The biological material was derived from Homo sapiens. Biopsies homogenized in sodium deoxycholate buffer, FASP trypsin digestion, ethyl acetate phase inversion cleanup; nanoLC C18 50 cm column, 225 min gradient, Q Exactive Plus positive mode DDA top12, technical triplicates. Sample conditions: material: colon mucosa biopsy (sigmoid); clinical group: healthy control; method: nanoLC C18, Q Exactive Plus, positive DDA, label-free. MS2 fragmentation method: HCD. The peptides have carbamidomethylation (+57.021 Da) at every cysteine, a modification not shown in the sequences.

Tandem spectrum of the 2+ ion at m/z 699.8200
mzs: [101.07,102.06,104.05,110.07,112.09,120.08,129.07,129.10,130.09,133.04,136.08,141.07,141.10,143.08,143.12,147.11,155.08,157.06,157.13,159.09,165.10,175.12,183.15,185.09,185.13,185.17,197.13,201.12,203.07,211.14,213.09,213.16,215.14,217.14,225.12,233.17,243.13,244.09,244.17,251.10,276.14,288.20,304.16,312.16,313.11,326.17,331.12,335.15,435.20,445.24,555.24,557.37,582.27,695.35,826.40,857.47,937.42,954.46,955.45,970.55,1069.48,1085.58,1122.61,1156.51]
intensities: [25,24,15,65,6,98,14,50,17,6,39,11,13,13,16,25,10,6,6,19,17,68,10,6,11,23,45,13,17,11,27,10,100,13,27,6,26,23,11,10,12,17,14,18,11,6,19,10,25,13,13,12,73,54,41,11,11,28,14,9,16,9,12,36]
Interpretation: ELSDQMIFMER [strong]
Modifications: none; Elemental formula: C59H95N15O20S2; Monoisotopic mass: 1397.6319 Da; Precursor error: -4.6 ppm; Matched intensity: 54%; Backbone bonds with an ion: 8 of 10
Labelled peaks: 175.12 = y1, 304.16 = y2, 435.20 = y3, 582.27 = y4, 695.35 = y5, 826.40 = y6, 1069.48 = y8, 1156.51 = y9, 243.13 = b2, 937.42 = y7-NH3, 225.12 = b2-H2O, 312.16 = b3-H2O, 555.24 = b5-H2O, 102.06 = a1, 215.14 = a2, 201.12 = internal LS, 203.07 = internal SD, 244.09 = internal DQ, 313.11 = internal SDQ-H2O, 331.12 = internal SDQ, 101.07 = imm(Q), 104.05 = imm(M), 112.09 = imm(R-NH3), 120.08 = imm(F)